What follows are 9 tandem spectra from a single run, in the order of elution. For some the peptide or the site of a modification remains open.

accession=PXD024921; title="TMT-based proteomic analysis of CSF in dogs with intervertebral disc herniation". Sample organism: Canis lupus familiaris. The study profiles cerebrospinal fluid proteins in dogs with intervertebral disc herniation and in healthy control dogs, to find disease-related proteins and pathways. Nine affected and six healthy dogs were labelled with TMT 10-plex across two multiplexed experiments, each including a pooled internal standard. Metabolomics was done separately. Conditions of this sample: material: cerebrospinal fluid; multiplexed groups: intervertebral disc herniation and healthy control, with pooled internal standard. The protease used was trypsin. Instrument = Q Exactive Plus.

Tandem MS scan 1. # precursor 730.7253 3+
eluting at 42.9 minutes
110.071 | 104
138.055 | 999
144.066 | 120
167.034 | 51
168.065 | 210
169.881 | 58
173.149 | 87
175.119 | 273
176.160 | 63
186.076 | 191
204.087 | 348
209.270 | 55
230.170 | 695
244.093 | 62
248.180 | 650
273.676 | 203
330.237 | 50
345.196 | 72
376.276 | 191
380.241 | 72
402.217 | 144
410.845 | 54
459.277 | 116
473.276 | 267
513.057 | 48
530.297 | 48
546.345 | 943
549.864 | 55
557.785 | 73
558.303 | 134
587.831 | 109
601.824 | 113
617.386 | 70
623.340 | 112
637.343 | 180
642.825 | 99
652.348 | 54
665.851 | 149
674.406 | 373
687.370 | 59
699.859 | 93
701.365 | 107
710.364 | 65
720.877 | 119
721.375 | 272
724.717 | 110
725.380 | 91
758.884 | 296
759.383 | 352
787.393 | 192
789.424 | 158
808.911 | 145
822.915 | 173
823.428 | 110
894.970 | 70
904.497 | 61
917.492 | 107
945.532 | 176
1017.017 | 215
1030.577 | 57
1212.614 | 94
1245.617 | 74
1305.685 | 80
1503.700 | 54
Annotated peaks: 546.345 = y3+, 230.170 = tag ion, 674.406 = y5+, 759.383 = b12++ M+1, 758.884 = b12++, 473.276 = b5++, 273.676 = y3++, 787.393 = b13++, 376.276 = y1+, 637.343 = b9++, 945.532 = b5+, 822.915 = b14++, 789.424 = y6+, 665.851 = b10++, 402.217 = b2+, 558.303 = b7++, 601.824 = b8++, 724.717 = p-H2O+++, 701.365 = b11++, 917.492 = y8+, 1245.617 = y12+, 557.785 = y11-H2O++, 380.241 = b3++, 617.386 = y4+, 894.970 = y15++, 244.093 = int(GAD)
Likeliest peptide: (tmt)-GDK(tmt)GEP(ox)GSAGADGAP(ox)GK(tmt) - 75%

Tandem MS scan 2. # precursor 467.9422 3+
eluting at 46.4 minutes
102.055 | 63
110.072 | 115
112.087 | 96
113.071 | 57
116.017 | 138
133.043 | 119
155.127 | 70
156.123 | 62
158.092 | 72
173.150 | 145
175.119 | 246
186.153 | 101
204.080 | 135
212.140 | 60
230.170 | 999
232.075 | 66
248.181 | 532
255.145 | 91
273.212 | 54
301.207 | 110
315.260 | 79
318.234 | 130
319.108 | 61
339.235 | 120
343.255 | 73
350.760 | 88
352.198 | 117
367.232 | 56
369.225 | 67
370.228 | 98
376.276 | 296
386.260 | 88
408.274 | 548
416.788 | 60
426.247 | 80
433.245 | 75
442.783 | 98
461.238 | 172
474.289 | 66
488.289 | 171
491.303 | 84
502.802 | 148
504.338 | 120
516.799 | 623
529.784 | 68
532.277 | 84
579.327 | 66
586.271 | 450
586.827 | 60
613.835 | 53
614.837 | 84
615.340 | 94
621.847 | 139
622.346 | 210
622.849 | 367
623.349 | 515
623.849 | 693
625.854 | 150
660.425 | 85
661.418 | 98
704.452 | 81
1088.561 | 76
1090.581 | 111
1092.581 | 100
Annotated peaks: 230.170 = tag ion, 516.799 = b5++, 408.274 = b3++, 175.119 = y1+, 488.289 = b4++, 133.043 = C(cam) immonium, 352.198 = y3-NH3+, 112.087 = R-NH3 immonium, 255.145 = y2-NH3+, 350.760 = b2++, 426.247 = y4+, 315.260 = a1+, 343.255 = b1+, 158.092 = y1-NH3+, 529.784 = y7++, 369.225 = y3+
Likeliest peptide: (tmt)-IK(tmt)DC(cam)GPPR as its M+1 isotope - 99%

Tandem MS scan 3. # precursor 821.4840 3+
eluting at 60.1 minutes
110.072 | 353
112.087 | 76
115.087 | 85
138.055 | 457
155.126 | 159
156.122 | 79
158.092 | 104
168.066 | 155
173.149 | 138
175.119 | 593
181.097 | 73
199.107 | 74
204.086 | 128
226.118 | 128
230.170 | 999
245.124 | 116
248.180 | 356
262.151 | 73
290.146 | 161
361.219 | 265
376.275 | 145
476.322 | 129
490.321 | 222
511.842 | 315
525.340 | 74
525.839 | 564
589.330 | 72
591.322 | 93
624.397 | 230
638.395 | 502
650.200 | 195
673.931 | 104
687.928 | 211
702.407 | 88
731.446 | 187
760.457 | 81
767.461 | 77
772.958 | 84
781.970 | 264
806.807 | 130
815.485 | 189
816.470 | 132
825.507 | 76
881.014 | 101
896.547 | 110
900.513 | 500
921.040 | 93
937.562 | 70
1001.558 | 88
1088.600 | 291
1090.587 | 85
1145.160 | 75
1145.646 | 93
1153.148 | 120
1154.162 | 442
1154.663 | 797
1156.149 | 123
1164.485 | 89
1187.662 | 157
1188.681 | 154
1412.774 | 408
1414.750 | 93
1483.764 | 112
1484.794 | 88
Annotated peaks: 230.170 = tag ion, 175.119 = y1+, 525.839 = b5++, 638.395 = b7++, 900.513 = y8+, 1412.774 = y13+, 1088.600 = y10+, 361.219 = y3+, 781.970 = b10++, 490.321 = b4++, 687.928 = b8++, 815.485 = p-H2O+++, 731.446 = b9++, 1187.662 = y11+, 226.118 = int(PQ), 245.124 = y2-NH3+, 158.092 = y1-NH3+, 881.014 = b12++, 921.040 = y15++, 1001.558 = y9+, 702.407 = y6+, 772.958 = b10-H2O++, 112.087 = R-NH3 immonium, 199.107 = int(TP), 262.151 = y2+, 181.097 = int(TP-H2O), 589.330 = y5+, 937.562 = b13++
Likeliest peptide: YTK(tmt)K(tmt)APQVSTPTLVEVSR - 99%

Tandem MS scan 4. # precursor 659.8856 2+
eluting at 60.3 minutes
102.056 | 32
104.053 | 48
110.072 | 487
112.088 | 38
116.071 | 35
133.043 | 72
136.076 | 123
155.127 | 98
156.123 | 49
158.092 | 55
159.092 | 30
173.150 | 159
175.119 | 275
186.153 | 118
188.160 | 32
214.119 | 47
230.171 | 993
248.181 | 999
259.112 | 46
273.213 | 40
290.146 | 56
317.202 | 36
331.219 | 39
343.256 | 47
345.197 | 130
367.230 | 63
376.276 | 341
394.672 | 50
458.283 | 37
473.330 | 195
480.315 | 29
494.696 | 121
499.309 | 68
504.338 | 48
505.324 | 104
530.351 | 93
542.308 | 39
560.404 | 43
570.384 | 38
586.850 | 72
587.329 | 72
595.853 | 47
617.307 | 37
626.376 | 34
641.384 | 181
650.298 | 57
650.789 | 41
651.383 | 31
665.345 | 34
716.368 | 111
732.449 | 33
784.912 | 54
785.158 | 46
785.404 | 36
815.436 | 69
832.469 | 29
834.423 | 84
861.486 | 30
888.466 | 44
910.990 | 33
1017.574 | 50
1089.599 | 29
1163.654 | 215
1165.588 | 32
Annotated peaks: 230.171 = tag ion, 345.197 = b1+, 716.368 = b4+, 586.850 = b6++, 587.329 = b3+, 815.436 = b5+, 504.338 = y2+, 458.283 = b2+, 317.202 = a1+, 732.449 = y4+, 102.056 = E immonium, 861.486 = y5+
Likeliest peptide: (tmt)-DLEEVK(tmt)Q - 75%

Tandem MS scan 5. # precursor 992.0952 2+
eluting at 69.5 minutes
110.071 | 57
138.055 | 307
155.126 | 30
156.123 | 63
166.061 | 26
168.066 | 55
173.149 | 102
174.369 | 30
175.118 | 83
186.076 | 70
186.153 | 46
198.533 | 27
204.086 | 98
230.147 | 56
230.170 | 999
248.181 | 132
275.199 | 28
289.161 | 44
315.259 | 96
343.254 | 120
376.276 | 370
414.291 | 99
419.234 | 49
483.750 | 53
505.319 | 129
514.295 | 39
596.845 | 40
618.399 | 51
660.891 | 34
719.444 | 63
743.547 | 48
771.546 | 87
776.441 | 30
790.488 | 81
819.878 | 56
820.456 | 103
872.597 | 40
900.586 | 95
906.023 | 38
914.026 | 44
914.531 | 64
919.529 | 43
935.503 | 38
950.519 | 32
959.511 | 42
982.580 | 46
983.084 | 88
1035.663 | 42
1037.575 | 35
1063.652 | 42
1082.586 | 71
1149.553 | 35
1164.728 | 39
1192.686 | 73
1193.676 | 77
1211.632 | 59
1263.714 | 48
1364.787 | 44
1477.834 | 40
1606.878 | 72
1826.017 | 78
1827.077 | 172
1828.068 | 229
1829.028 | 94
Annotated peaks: 230.170 = tag ion, 376.276 = y1+, 505.319 = y2+, 343.254 = b1+, 820.456 = y10++, 414.291 = b2+, 315.259 = a1+, 900.586 = b4+, 983.084 = p-NH3++, 771.546 = b3+, 790.488 = y5+, 1192.686 = b6+, 1606.878 = b10+, 1082.586 = y7+, 719.444 = y4+, 1211.632 = y8+, 618.399 = y3+, 743.547 = a3+, 1263.714 = b7+, 982.580 = p-H2O++, 1364.787 = b8+, 919.529 = y6+, 1063.652 = b5+, 596.845 = b6++, 872.597 = a4+, 776.441 = y9-NH3++
Likeliest peptide: (tmt)-LAK(tmt)EYEATLEK(tmt) as its M+1 isotope - 99%

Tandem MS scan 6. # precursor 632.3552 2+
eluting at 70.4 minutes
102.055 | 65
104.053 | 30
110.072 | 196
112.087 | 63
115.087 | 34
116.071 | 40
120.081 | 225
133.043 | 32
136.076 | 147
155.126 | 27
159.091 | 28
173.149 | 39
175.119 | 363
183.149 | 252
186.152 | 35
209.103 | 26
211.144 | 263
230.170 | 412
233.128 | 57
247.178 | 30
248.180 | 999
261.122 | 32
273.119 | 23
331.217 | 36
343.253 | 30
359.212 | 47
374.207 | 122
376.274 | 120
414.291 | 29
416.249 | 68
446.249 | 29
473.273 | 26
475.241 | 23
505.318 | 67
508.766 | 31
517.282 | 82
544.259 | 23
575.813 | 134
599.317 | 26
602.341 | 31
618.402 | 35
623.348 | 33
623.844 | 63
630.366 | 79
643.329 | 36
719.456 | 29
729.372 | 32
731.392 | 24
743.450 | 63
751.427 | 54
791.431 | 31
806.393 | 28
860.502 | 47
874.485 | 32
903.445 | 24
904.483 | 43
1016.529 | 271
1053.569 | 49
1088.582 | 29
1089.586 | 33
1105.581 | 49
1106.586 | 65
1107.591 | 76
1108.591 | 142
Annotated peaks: 230.170 = tag ion, 175.119 = y1+, 517.282 = b3+, 630.366 = b4+, 102.055 = E immonium, 112.087 = R-NH3 immonium, 743.450 = b5+, 623.844 = p-NH3++ M+1, 359.212 = b1+, 904.483 = y8+, 331.217 = a1+, 1089.586 = b8+ M+1, 623.348 = p-NH3++, 874.485 = b6+, 104.053 = M immonium, 1088.582 = b8+, 446.249 = b2+, 273.119 = y2-NH3+
Likeliest peptide: (tmt)-ESAILMVDR as its M+1 isotope - 99%

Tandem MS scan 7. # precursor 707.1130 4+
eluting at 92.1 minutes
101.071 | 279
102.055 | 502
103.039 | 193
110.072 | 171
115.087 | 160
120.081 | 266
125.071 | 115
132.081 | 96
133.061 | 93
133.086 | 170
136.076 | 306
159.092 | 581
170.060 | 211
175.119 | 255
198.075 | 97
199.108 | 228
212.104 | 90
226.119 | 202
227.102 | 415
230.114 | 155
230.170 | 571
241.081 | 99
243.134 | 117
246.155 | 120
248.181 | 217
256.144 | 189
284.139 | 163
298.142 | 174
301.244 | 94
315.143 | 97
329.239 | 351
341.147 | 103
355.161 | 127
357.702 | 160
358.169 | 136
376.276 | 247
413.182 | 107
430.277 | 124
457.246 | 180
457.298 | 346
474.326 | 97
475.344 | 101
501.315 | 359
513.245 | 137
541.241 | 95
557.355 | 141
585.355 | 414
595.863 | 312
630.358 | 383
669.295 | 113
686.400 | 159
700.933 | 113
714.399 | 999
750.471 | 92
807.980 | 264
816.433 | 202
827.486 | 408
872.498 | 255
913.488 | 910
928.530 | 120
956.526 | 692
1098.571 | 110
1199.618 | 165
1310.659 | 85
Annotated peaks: 714.399 = b4+, 913.488 = y8+, 956.526 = b6+, 159.092 = W immonium, 230.170 = tag ion, 102.055 = E immonium, 227.102 = int(EP), 585.355 = b3+, 827.486 = b5+, 630.358 = y6+, 501.315 = y5+, 329.239 = b1+, 457.298 = b2+, 101.071 = Q immonium, 175.119 = y1+, 199.108 = int(EP-CO), 816.433 = y7+, 226.119 = int(QP), 256.144 = int(PW-CO), 457.246 = y8++, 298.142 = int(PEA), 1199.618 = y11+, 284.139 = int(PW), 686.400 = a4+, 230.114 = int(QT), 355.161 = int(PEAG), 430.277 = y4+, 246.155 = y2+, 928.530 = a6+, 243.134 = int(EL), 669.295 = int(PEAGWQ), 1098.571 = y10+, 413.182 = int(PWE), 315.143 = int(WQ), 541.241 = int(QPWE), 301.244 = a1+, 212.104 = int(QT-H2O)
Likeliest peptide: (tmt)-VQQELEPEAGWQTGQPWEAALAR as its M+2 isotope - 98%

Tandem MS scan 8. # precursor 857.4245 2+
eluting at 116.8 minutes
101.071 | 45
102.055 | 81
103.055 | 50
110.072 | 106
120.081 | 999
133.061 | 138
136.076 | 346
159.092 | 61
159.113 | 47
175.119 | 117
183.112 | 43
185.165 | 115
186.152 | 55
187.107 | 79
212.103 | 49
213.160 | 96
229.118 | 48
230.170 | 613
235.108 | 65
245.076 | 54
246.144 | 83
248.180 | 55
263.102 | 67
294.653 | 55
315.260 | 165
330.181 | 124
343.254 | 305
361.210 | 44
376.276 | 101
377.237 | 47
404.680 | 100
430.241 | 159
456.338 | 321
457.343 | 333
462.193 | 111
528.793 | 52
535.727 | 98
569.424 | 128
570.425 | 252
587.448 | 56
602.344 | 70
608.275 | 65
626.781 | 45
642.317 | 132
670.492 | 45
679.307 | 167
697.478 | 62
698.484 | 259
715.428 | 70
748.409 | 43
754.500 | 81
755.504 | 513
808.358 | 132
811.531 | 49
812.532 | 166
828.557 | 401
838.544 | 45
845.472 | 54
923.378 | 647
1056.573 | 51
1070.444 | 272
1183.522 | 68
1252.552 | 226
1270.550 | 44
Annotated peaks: 120.081 = F immonium, 923.378 = b6+, 230.170 = tag ion, 1070.444 = b7+, 1252.552 = b9-H2O+, 679.307 = b4+, 133.061 = y1+, 808.358 = b5+, 246.144 = y2+, 102.055 = E immonium, 1183.522 = b8+, 608.275 = b3+, 229.118 = y2-NH3+, 1270.550 = b9+, 361.210 = b1+
Likeliest peptide: (tmt)-MSC(cam)AEDFLSVVLN - 99%
Specificity: one end was not made by the enzyme

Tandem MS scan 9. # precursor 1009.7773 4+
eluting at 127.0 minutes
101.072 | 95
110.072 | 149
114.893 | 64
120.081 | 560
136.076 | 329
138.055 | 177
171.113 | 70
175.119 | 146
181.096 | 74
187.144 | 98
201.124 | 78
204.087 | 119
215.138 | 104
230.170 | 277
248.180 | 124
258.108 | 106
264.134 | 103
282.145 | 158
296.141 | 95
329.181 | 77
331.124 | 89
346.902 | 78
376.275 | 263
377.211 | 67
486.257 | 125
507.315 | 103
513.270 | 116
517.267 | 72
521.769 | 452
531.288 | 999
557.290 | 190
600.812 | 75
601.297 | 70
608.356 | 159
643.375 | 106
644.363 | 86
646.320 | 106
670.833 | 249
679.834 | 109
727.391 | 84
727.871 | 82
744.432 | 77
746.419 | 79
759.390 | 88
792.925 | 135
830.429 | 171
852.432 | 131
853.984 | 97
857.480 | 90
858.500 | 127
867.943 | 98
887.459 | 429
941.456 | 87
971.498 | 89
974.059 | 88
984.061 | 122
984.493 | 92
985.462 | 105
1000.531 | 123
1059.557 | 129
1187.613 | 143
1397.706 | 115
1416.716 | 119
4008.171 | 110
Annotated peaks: 531.288 = y5+, 120.081 = F immonium, 887.459 = y9+, 136.076 = Y immonium, 230.170 = tag ion, 830.429 = y8+, 175.119 = y1+, 1000.531 = y10+, 513.270 = y5-H2O+, 1397.706 = y13+, 646.320 = y6+, 101.072 = Q immonium, 971.498 = b7-CH4SO+, 759.390 = y7+, 377.211 = b1+
Likeliest peptide: (tmt)-M(ox)LSESQNAASGTILSPTTLFGTLASFYLGALDPTASR as its M+2 isotope - 85%